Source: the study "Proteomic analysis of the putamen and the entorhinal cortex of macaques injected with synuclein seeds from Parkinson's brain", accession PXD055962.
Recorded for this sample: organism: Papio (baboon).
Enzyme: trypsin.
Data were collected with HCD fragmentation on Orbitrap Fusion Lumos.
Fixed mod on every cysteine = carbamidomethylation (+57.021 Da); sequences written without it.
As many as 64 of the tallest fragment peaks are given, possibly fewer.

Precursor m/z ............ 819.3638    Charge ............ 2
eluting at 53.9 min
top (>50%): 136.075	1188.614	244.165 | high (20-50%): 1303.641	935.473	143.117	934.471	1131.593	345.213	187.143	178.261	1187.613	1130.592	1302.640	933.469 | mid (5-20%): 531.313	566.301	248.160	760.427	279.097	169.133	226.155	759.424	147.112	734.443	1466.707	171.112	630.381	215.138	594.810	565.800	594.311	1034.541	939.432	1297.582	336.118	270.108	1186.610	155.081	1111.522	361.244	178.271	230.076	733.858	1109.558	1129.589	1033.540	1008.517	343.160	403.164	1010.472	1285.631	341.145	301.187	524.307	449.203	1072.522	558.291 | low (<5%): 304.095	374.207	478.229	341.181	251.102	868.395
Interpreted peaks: immonium Y at 136.075, b3 at 270.108, b4 at 341.145, y6 at 868.395, y7 at 939.432, y8 at 1010.472, y9 at 1111.522, y11 at 1297.582
Best match: DPGADATAAYQELCR
Match confidence: 90%
Mods: only the fixed ones
Share of listed intensity explained: 14%
Cleavages seen: 6 of 14
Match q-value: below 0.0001
Order taken from the database: D1-G3, D5-A6, Y10-R15